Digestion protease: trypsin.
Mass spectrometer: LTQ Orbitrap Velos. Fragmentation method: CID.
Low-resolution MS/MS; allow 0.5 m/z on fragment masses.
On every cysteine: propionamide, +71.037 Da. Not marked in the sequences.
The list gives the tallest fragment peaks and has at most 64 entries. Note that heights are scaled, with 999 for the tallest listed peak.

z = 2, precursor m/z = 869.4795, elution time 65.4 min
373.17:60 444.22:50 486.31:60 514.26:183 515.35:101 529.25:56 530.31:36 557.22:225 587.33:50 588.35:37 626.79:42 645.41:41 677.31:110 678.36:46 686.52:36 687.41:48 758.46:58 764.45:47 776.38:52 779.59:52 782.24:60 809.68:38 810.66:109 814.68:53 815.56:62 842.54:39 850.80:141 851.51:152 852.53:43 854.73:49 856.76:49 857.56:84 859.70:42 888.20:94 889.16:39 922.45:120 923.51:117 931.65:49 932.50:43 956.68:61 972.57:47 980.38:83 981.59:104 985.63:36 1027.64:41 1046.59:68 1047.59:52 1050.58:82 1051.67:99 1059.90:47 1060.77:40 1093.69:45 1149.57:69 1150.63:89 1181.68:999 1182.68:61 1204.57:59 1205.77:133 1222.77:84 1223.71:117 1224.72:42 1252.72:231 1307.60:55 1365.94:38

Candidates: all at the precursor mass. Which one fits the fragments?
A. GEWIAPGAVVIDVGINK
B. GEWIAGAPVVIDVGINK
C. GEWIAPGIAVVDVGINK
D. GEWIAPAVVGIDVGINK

A; GEWIAPGAVVIDVGINK. Matched b and y ions by option: 19 for A, 17 for B, 14 for C and 16 for D.

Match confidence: very high
Peaks accounted for: 530.31 (y5); 645.41 (y6); 758.46 (y7); 857.56 (y8); 956.68 (y9); 1027.64 (y10); 514.26 (y10^2); 1181.68 (y12); 1252.72 (y13); 1365.94 (y14); 373.17 (b3); 486.31 (b4); 557.22 (b5); 782.24 (b8); 980.38 (b10); 1093.69 (b11); 1307.60 (b13); 764.45 (b8-H2O); 529.25 (a5); 1182.68 (y12 M+1)